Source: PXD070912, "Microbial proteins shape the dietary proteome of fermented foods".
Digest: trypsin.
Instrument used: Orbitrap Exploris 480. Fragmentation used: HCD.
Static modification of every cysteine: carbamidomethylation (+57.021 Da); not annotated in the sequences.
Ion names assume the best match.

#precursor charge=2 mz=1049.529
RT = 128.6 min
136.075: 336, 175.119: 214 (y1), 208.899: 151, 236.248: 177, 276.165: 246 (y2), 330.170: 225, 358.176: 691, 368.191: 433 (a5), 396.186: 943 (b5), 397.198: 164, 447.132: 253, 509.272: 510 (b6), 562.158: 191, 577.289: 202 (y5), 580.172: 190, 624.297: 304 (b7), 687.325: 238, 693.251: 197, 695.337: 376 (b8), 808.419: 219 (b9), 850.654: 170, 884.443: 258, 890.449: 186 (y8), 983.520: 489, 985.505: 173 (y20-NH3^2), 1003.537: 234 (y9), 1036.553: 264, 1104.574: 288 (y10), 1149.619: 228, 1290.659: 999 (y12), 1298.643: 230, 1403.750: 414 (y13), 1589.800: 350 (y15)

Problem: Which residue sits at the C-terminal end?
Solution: R, that is, arginine.

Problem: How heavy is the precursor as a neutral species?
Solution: The expression (m/z − 1.00728) × 2 evaluates to 2097.043 Da.

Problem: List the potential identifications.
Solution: [Gln->pyro-Glu]-QAGGVLDAIGETIAEIAETTR [90%]